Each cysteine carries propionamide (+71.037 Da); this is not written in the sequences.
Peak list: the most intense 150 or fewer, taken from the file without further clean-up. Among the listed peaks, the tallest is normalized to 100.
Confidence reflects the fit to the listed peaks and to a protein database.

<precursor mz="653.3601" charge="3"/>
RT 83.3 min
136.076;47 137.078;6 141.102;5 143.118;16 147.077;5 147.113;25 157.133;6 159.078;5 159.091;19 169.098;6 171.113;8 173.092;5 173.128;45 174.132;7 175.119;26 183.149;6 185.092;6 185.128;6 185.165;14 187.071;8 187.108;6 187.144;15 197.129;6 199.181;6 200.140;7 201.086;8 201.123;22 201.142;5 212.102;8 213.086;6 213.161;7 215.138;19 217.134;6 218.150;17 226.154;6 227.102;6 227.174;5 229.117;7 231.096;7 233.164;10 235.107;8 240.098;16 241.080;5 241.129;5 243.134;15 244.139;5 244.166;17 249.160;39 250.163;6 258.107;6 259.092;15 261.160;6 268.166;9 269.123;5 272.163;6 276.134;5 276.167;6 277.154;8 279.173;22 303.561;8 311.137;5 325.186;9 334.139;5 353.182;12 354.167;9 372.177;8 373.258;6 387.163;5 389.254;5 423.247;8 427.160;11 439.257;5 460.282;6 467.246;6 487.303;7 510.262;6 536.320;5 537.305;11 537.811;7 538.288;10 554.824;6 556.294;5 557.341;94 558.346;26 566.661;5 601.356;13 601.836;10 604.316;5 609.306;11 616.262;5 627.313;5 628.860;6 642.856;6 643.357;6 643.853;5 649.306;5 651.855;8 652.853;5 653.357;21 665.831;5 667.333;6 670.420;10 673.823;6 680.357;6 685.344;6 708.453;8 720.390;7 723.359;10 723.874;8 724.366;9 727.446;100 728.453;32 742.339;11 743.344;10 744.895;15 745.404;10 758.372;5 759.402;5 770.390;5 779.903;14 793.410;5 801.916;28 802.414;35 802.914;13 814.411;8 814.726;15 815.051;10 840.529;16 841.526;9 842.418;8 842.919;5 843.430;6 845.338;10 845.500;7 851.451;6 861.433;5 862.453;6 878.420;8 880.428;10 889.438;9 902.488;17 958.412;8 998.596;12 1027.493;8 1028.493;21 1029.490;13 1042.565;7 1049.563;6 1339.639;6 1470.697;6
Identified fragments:
m/z 175.119: y1+
m/z 276.167: y2+
m/z 389.254: y3+
m/z 557.341: y5+
m/z 279.173: y5++
m/z 670.420: y6+
m/z 727.446: y7+
m/z 840.529: y8+
m/z 998.596: y10+
m/z 259.092: b2+
m/z 372.177: b3+
m/z 556.294: b5+
m/z 685.344: b6+
m/z 889.438: b8+
m/z 554.824: y12-H2O++
m/z 241.080: b2-H2O+
m/z 354.167: b3-H2O+
m/z 467.246: b4-H2O+
m/z 538.288: b5-H2O+
m/z 667.333: b6-H2O+
m/z 231.096: a2+
m/z 861.433: a8+
m/z 653.357: p+++
m/z 268.166: int. GLP
m/z 276.134: int. FGA
m/z 334.139: int. EFG
m/z 558.346: y5+ isotope
m/z 728.453: y7+ isotope
m/z 841.526: y8+ isotope
ID: EQ[Deamidated]LLAEFGAGTLGLPALTR [fairly high]
Modified residues: deamidation on Q2
Formula: C88H144N22O28
Intensity explained: 30%
Bond coverage: 13 of 18
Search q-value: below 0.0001
Protein: Epiplakin 1 (EPPK1, A0A3Q1LMV9)
Organism: Bos taurus
Neutral mass: 1957.058 Da

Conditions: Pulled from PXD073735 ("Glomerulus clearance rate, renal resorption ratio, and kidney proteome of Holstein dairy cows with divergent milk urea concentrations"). Origin (species): Bos taurus. Experimental condition: strain: German Holstein; material: kidney cortex and medulla; medium: total mixed ration, 15% crude protein. Cleavage enzyme: trypsin. MS instrument: Q Exactive HF.